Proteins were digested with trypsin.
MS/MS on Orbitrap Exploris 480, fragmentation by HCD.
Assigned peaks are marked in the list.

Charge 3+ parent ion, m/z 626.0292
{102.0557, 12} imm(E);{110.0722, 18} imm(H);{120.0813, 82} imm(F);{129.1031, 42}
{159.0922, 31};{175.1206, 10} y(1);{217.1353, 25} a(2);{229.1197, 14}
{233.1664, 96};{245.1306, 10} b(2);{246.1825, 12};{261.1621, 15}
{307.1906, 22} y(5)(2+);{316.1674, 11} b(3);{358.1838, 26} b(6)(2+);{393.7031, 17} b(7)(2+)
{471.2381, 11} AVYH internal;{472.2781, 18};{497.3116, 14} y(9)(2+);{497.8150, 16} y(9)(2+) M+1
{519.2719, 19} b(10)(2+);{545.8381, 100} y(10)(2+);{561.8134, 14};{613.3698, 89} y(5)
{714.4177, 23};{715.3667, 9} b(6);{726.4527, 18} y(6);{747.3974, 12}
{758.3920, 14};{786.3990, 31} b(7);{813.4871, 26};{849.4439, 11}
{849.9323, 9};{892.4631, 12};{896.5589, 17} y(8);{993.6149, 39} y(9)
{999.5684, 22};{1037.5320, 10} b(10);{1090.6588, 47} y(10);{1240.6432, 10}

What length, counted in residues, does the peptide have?
Length: 17 residues.

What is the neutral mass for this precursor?
Computed: 1875.066 Da. Method: (m/z − 1.00728) × 3.

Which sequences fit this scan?
PFAVYHAPPGLLPELVR [fairly high, 90%]